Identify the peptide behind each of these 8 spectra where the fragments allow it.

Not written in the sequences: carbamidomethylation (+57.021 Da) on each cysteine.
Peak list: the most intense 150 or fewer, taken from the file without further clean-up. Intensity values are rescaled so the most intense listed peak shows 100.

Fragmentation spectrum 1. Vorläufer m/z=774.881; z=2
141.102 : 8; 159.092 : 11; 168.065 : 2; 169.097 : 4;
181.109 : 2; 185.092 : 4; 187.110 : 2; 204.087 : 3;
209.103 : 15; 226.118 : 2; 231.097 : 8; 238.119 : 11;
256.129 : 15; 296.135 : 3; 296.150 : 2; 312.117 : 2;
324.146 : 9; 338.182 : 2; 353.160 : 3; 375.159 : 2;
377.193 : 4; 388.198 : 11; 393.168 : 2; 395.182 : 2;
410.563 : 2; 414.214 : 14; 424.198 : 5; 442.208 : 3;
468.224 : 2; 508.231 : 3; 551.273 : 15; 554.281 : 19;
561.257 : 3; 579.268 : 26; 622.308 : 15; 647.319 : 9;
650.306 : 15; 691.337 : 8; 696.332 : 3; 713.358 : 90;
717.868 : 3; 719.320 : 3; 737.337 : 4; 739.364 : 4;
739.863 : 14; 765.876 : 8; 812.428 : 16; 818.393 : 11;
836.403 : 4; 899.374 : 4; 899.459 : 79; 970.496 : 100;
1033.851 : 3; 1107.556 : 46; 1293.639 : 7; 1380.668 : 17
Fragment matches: 141.102 -> a2, 159.092 -> Imm-W, 169.097 -> b2, 181.109 -> internal HA-CO, 185.092 -> internal PS, 187.110 -> internal SV, 209.103 -> internal HA, 226.118 -> internal AGP, 231.097 -> y2, 238.119 -> b3-H2O, 256.129 -> b3, 296.135 -> internal HAS, 296.150 -> internal WH-CO, 324.146 -> internal WH, 395.182 -> internal WHA, 414.214 -> a4, 424.198 -> b4-H2O, 442.208 -> b4, 508.231 -> internal PSWH, 551.273 -> a5, 554.281 -> y11 2+, 561.257 -> b5-H2O, 579.268 -> b5, 622.308 -> a6, 647.319 -> y12 2+, 650.306 -> b6, 696.332 -> y7-NH3, 713.358 -> y7, 719.320 -> b7-H2O, 737.337 -> b7, 739.364 -> y14 2+, 765.876 -> prec-H2O 2+, 812.428 -> y8, 818.393 -> b8-H2O, 836.403 -> b8, 899.459 -> y9, 970.496 -> y10, 1107.556 -> y11, 1293.639 -> y12, 1380.668 -> y13
Best match: APSWHASVPTRAGPD
ID confidence: 99%
Modifications: none; Matched intensity: 90%; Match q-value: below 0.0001; Neutral mass: 1547.747 Da; Stretches of unproven order: P9-G13, P14-D15

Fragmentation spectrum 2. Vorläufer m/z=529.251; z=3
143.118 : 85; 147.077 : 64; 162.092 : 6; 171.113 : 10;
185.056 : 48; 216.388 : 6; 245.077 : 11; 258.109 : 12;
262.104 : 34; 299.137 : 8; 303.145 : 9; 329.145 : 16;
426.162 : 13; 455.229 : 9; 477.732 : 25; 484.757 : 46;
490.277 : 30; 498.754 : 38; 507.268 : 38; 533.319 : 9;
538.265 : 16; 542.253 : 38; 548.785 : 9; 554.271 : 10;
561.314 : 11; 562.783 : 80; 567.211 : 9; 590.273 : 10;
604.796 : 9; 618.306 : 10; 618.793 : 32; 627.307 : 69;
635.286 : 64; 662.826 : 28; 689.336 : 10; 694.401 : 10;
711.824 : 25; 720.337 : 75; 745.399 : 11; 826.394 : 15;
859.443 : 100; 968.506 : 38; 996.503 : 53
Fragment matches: 143.118 -> a2, 147.077 -> y1, 171.113 -> b2, 245.077 -> y2-NH3, 258.109 -> internal QE, 262.104 -> y2, 299.137 -> internal PSN, 329.145 -> internal QEA, 490.277 -> b4, 498.754 -> b9 2+, 533.319 -> a5, 554.271 -> b10-NH3 2+, 561.314 -> b5, 562.783 -> b10 2+, 618.793 -> b11-NH3 2+, 627.307 -> b11 2+, 662.826 -> b12 2+, 711.824 -> b13-NH3 2+, 720.337 -> b13 2+, 745.399 -> b7, 859.443 -> b8, 968.506 -> a9, 996.503 -> b9
Best match: AVYRAPSNHQEADQ
ID confidence: 99%
Modifications: none; Matched intensity: 68%; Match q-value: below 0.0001; Neutral mass: 1584.731 Da; Stretches of unproven order: A1-V2, Y3-R4, P6-S7

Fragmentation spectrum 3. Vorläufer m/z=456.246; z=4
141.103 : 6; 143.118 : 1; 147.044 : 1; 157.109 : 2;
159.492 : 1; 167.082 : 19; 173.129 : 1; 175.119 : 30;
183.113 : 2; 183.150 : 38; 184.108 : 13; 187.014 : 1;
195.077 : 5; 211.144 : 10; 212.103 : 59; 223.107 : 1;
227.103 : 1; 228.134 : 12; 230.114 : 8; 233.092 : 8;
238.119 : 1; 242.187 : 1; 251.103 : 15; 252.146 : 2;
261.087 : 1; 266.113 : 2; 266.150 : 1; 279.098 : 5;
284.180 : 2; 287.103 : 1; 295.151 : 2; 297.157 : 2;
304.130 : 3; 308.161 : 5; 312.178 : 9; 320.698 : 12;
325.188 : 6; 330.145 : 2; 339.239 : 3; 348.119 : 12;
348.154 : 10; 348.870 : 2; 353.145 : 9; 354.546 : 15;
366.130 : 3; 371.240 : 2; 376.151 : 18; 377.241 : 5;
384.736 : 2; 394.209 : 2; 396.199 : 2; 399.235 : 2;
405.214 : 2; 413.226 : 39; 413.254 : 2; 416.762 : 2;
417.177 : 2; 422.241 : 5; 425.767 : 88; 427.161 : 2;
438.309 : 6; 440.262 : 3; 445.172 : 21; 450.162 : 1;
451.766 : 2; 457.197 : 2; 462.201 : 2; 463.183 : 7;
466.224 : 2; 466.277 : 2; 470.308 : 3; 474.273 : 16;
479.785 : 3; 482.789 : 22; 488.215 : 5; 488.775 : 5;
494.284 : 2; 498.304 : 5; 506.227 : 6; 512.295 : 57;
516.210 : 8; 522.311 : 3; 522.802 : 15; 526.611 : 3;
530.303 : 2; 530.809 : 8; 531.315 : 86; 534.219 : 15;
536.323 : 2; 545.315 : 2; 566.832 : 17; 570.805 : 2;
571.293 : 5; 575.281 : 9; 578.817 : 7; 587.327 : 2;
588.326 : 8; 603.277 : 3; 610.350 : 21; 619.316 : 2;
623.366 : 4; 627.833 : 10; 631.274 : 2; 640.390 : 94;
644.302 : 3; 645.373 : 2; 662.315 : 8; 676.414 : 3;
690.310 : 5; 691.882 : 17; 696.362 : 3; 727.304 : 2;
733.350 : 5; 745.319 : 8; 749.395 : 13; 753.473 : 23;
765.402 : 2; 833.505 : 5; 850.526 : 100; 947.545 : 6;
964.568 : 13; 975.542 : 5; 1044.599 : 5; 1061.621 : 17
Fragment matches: 157.109 -> y1-H2O, 175.119 -> y1, 183.150 -> internal LP-CO, 184.108 -> internal PN-CO, 211.144 -> internal LP, 212.103 -> internal PN, 223.107 -> internal YS-CO, 228.134 -> b3, 233.092 -> internal YS-H2O, 242.187 -> internal IK, 251.103 -> internal YS, 279.098 -> internal DY, 284.180 -> y7 3+, 295.151 -> y2-NH3, 312.178 -> y2, 320.698 -> y5 2+, 325.188 -> b4, 339.239 -> internal PIK, 348.119 -> internal DYS-H2O, 354.546 -> y9 3+, 366.130 -> internal DYS, 376.151 -> internal PDY, 377.241 -> y6 2+, 396.199 -> y3-NH3, 413.226 -> y3, 416.762 -> y7-H2O 2+, 422.241 -> internal PNPI, 425.767 -> y7 2+, 438.309 -> internal PIKV, 463.183 -> internal PDYS, 466.277 -> internal KVTH, 474.273 -> y8-NH3 2+, 482.789 -> y8 2+, 494.284 -> y4-H2O, 512.295 -> y4, 522.311 -> y9-H2O 2+, 522.802 -> y9-NH3 2+, 531.315 -> y9 2+, 534.219 -> internal PDYSA, 566.832 -> y10 2+, 575.281 -> a6, 603.277 -> b6, 610.350 -> y11 2+, 623.366 -> y5-NH3, 631.274 -> internal PDYSAP, 640.390 -> y5, 662.315 -> a7, 676.414 -> internal PIKVTH, 690.310 -> b7, 691.882 -> y12 2+, 749.395 -> y13 2+, 753.473 -> y6, 833.505 -> y7-NH3, 850.526 -> y7, 947.545 -> y8-NH3, 964.568 -> y8, 1044.599 -> y9-NH3, 1061.621 -> y9
Best match: GGLPDYSAPNPIKVTHR
ID confidence: 99%
Modifications: none; Matched intensity: 80%; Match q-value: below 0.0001; Neutral mass: 1820.955 Da; Stretches of unproven order: G1-L3

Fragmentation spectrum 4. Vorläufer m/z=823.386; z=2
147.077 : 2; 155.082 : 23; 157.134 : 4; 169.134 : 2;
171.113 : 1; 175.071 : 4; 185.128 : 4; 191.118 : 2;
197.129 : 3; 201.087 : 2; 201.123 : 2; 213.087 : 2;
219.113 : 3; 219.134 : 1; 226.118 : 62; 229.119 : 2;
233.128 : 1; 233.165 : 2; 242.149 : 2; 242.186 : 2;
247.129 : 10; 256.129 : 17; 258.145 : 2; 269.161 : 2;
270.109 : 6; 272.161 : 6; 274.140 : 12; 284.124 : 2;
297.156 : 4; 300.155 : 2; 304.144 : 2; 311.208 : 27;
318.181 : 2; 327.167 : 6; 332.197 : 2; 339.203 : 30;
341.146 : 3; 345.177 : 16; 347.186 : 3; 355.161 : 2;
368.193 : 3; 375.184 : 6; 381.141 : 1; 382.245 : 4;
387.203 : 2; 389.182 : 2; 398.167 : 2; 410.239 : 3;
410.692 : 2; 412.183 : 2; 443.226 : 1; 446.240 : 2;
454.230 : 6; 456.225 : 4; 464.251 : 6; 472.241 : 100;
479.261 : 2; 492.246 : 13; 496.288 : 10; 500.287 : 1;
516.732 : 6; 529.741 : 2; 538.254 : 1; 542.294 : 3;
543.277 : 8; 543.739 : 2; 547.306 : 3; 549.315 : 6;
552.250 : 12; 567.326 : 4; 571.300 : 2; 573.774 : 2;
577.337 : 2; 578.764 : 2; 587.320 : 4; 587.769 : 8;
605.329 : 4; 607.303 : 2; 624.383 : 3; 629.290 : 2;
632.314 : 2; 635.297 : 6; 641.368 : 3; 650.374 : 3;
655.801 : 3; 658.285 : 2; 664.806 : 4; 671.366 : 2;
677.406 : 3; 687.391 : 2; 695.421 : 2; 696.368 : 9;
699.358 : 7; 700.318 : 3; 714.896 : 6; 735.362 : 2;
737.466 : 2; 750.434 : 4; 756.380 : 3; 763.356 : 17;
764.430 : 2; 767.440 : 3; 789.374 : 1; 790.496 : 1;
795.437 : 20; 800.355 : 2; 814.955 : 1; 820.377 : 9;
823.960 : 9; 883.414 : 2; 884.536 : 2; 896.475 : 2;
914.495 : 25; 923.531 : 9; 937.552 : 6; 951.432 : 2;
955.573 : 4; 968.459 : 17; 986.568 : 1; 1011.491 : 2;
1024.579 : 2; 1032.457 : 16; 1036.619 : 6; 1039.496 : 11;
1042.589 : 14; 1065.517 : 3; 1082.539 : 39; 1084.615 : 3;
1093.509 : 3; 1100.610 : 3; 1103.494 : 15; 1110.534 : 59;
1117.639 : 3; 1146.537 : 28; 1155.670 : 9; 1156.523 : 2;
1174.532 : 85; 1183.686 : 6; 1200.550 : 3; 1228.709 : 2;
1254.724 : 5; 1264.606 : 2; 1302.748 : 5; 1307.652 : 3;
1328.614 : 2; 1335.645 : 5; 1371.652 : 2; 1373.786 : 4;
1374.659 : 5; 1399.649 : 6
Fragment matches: 226.118 -> internal APG, 229.119 -> y2-H2O, 242.149 -> internal GAL, 247.129 -> y2, 270.109 -> internal GPD, 284.124 -> internal PDA, 297.156 -> internal AAPG, 300.155 -> y3-H2O, 304.144 -> b2, 339.203 -> internal PGAL, 341.146 -> internal GPDA, 347.186 -> a3, 355.161 -> internal PDAA, 375.184 -> b3, 389.182 -> internal YPQ, 398.167 -> internal QGPD, 454.230 -> y5-H2O, 472.241 -> y5, 516.732 -> b9 2+, 543.277 -> y6, 543.739 -> b10-NH3 2+, 552.250 -> b10 2+, 571.300 -> b5-CH4SO, 578.764 -> b11-H2O 2+, 587.769 -> b11 2+, 607.303 -> a5, 635.297 -> b5, 655.801 -> b13-H2O 2+, 664.806 -> b13 2+, 699.358 -> b6-CH4SO, 700.318 -> b14 2+, 735.362 -> a6, 756.380 -> b7-CH4SO, 763.356 -> b6, 820.377 -> b7, 883.414 -> y10, 968.459 -> b9-CH4SO, 1032.457 -> b9, 1039.496 -> b10-CH4SO, 1103.494 -> b10, 1110.534 -> b11-CH4SO, 1146.537 -> a11, 1156.523 -> b11-H2O, 1174.532 -> b11, 1264.606 -> b13-CH4SO, 1328.614 -> b13, 1335.645 -> b14-CH4SO, 1371.652 -> a14, 1399.649 -> b14
Best match: RM[Oxidation]AYPQGPDAAPGALD
ID confidence: 60%
Other possibilities: RM[Oxidation]APYQGPDAAPGALD (prob. 15%); none of these (prob. 25%)
Neutral mass: 1644.757 Da

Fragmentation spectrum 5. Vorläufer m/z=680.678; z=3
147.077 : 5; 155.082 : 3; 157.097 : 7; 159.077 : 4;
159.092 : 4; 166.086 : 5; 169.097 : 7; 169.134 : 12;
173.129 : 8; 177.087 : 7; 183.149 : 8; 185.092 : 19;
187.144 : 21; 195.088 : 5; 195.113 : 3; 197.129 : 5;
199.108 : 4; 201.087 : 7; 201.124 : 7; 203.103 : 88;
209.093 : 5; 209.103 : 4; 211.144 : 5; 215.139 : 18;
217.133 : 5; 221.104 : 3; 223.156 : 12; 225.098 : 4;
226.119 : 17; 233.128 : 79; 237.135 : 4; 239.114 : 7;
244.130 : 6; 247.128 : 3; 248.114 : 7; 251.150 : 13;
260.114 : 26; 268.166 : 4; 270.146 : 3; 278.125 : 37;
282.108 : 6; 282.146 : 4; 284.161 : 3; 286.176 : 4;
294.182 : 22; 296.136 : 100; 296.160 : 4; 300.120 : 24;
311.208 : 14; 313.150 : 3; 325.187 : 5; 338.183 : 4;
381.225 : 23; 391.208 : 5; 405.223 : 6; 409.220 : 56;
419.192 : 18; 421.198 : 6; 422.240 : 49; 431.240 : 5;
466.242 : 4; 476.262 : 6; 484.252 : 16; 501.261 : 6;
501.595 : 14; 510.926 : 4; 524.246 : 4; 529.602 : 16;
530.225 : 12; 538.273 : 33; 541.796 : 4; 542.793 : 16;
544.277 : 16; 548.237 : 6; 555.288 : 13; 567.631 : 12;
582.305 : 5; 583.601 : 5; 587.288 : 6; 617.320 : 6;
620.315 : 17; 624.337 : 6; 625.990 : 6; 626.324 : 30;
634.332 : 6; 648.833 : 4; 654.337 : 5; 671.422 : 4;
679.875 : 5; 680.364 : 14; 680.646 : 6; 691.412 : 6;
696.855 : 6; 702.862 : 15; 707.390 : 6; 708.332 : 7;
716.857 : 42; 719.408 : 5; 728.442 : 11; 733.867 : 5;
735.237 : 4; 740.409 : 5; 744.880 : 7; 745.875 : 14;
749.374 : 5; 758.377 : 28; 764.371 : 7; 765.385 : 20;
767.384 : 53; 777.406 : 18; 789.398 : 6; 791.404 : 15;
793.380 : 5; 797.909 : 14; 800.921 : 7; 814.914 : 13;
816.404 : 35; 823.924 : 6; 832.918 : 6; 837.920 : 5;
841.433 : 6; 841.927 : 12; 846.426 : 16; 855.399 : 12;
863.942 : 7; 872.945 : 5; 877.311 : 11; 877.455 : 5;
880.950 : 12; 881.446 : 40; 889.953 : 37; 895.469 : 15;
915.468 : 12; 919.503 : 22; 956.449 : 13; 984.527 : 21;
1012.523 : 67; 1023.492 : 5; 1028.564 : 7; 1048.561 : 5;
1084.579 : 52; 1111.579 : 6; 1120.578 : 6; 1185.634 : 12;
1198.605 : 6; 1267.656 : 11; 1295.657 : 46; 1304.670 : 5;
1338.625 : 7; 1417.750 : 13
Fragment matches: 159.077 -> b2, 166.086 -> y1, 268.166 -> internal PAV, 270.146 -> internal TPA, 278.125 -> b3-H2O, 282.108 -> internal PSD-H2O, 294.182 -> y2, 296.136 -> b3, 296.160 -> y5-H2O 2+, 300.120 -> internal PSD, 338.183 -> internal SHL, 381.225 -> a4, 391.208 -> b4-H2O, 405.223 -> internal PAVH, 409.220 -> b4, 476.262 -> internal PAVHA, 542.793 -> y10 2+, 548.237 -> internal PSDFT, 582.305 -> y16 3+, 708.332 -> b7, 855.399 -> b8, 863.942 -> y16-H2O 2+, 872.945 -> y16 2+, 956.449 -> b9, 1084.579 -> y10, 1185.634 -> y11
Best match: ASHLPSDFTPAVHASLDKF
ID confidence: 90%
Modifications: none; Matched intensity: 22%; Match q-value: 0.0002; Neutral mass: 2039.012 Da; Stretches of unproven order: A1-S2, P5-D7, P10-D17

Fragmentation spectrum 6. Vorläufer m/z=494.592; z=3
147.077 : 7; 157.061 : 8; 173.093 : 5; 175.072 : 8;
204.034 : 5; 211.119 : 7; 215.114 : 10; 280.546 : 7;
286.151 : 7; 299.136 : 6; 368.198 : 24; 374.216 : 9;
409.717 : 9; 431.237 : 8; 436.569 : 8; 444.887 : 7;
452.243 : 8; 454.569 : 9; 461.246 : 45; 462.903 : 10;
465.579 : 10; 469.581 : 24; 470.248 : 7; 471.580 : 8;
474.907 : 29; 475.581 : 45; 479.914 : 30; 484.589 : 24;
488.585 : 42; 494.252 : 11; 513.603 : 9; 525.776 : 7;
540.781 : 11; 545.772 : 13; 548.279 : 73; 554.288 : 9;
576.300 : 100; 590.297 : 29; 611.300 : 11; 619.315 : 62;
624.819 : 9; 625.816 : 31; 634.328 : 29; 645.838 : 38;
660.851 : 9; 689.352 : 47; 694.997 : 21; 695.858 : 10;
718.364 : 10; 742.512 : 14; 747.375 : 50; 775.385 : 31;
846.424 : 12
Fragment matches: 147.077 -> a2, 157.061 -> b2-H2O, 175.072 -> b2, 215.114 -> y2-NH3, 286.151 -> y3-NH3, 368.198 -> b6 2+, 374.216 -> y4, 436.569 -> y13 3+, 452.243 -> y10 2+, 461.246 -> y5, 465.579 -> y14 3+, 488.585 -> prec-H2O 3+, 525.776 -> y11 2+, 545.772 -> b11-H2O 2+, 548.279 -> y6, 576.300 -> y12 2+, 590.297 -> b12 2+, 619.315 -> y7, 625.816 -> b13 2+, 645.838 -> y13-NH3 2+, 689.352 -> y14-NH3 2+, 718.364 -> b6-NH3, 747.375 -> y9, 775.385 -> b7-NH3, 846.424 -> b8-NH3
Best match: SSRTFRGAASSAARG
ID confidence: 99%
Modifications: none; Matched intensity: 64%; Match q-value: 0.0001; Neutral mass: 1480.754 Da; Stretches of unproven order: G7-A8, R14-G15

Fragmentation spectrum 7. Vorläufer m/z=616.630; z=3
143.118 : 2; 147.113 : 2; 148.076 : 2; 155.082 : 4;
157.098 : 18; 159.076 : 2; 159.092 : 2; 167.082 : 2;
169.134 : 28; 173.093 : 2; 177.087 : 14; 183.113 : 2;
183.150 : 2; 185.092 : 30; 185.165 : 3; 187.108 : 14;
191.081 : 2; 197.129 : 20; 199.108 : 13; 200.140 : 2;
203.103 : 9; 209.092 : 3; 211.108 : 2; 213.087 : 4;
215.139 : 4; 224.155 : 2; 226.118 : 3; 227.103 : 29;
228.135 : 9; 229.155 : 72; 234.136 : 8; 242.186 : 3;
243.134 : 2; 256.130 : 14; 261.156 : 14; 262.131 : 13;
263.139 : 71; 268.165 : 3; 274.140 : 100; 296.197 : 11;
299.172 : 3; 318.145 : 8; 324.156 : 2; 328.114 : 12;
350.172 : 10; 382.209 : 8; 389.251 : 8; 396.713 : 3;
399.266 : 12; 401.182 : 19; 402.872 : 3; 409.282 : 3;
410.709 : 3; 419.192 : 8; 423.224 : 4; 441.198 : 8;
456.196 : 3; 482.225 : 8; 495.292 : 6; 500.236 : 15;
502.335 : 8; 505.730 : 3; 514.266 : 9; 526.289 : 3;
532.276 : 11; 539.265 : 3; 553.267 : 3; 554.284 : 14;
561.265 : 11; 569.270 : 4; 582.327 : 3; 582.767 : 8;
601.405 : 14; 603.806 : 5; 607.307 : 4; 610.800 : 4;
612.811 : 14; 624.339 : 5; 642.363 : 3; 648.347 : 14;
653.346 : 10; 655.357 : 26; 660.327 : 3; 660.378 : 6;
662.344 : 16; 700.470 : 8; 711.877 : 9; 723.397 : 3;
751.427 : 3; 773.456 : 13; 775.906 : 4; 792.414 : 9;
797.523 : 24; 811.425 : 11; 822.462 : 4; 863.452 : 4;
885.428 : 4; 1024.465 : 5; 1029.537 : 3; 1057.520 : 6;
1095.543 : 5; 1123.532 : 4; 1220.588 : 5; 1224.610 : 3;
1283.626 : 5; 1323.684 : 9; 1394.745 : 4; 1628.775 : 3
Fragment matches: 185.092 -> y2-H2O, 199.108 -> a2, 203.103 -> y2, 209.092 -> b2-H2O, 227.103 -> b2
Best match: PEEPSSPSPPVSPM[Oxidation]PLSP
ID confidence: 60%
Other possibilities: none of these (prob. 40%)
Neutral mass: 1846.868 Da

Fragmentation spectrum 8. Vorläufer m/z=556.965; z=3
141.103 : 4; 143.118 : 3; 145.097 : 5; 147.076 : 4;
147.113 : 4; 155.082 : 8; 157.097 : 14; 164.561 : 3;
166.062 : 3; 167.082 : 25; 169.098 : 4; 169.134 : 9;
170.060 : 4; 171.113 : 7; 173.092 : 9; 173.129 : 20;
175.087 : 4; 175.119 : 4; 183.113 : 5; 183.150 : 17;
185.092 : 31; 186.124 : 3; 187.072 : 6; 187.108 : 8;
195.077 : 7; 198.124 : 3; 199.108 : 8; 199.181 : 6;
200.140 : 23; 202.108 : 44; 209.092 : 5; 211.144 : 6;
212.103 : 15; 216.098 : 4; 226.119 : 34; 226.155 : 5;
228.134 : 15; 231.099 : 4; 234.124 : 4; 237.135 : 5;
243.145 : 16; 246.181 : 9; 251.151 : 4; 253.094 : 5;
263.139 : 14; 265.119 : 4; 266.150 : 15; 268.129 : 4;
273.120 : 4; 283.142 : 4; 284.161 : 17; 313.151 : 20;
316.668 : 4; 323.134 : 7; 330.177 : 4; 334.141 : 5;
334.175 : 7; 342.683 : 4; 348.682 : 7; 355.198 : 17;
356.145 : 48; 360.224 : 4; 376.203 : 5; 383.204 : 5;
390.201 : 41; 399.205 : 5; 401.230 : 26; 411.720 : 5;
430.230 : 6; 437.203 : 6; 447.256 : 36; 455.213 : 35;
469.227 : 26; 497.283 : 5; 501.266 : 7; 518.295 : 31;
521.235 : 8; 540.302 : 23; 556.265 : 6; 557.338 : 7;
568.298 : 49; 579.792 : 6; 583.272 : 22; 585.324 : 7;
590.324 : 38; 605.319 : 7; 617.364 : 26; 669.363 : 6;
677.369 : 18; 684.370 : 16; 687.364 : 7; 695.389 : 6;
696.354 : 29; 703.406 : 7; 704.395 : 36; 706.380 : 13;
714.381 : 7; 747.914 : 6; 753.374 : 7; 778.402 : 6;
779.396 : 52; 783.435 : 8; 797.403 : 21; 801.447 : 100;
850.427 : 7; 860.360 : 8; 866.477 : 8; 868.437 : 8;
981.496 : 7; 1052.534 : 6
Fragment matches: 183.150 -> a2, 211.144 -> b2, 246.181 -> y2, 266.150 -> internal PSV-H2O, 273.120 -> internal ASN, 284.161 -> internal PSV, 330.177 -> internal SNK, 355.198 -> internal APSV, 356.145 -> internal PEE, 360.224 -> y3, 401.230 -> y8 2+, 430.230 -> y4-NH3, 447.256 -> y4, 455.213 -> internal PEEV, 469.227 -> b4, 501.266 -> y5-NH3, 518.295 -> y5, 540.302 -> a5, 568.298 -> b5, 583.272 -> internal PEEVQ, 617.364 -> y6, 687.364 -> y7-NH3, 696.354 -> b6, 704.395 -> y7, 778.402 -> y15 2+, 779.396 -> b7-H2O, 783.435 -> y8-H2O, 797.403 -> b7, 801.447 -> y8, 850.427 -> b8-H2O, 868.437 -> b8, 1052.534 -> b10
Best match: LPEEVQTAPSVASNKV
ID confidence: 99%
Modifications: none; Matched intensity: 49%; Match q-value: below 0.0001; Neutral mass: 1667.873 Da; Stretches of unproven order: K15-V16

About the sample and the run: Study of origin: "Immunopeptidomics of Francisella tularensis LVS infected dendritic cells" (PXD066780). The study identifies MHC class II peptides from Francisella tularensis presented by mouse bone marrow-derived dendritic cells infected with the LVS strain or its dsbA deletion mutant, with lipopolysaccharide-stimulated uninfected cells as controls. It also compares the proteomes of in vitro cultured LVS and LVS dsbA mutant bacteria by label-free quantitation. There was no protease digestion in this experiment. The peptides were measured on Q Exactive.